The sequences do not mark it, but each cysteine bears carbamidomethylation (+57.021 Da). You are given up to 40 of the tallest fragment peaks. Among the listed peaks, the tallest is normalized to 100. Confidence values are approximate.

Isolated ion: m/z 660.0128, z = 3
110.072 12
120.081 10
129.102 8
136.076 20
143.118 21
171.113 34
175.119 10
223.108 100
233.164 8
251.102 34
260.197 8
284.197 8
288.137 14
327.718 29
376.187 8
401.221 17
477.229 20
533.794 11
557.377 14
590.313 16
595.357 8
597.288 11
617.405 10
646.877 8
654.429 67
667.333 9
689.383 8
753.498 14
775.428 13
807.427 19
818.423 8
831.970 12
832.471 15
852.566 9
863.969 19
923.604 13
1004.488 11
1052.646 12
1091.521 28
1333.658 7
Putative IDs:
#1 VALFDVK(gg)SGEEVLSNEK: fairly confident, 90%
Modified residues: a diglycine remnant of ubiquitin on K7 | Formula: C86H140N22O31 | Monoisotopic mass: 1977.0055 Da | Share of listed intensity explained: 28% | Cleavages seen: 9 of 16 | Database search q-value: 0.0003 | Protein match: Eukaryotic translation initiation factor 3 subunit I (TIF34, A0A0F7SN73) | Protein positions: 171-187 | Neutral mass: 1977.017 Da
Ion assignments: 477.229 [y4] | 590.313 [y5 +L] | 689.383 [y6 +V] | 818.423 [y7 +E] | 1004.488 [y9 +GE] | 1091.521 [y10 +S] | 1333.658 [y11 +K(gg)] | 667.333 [y11++] | 171.113 [b2 +VA] | 284.197 [b3 +L] | 129.102 [y1-H2O] | 143.118 [a2] | 376.187 [int. LFD] | 120.081 [imm F]
Probably mixed in: SYIGM(ox)GYHEAVVPGVILR, charge 3, m/z 659.68; its peaks: 175.119 [y1] | 251.102 [b2] | 557.377 [y5] | 654.429 [y6] | 753.498 [y7] | 852.566 [y8] | 923.604 [y9] | 1052.646 [y10]

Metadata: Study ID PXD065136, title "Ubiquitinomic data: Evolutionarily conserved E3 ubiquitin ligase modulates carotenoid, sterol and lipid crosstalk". Sample origin: Phaffia rhodozyma. The enzyme used for digestion was trypsin. Recorded with HCD fragmentation (instrument: Q Exactive HF-X).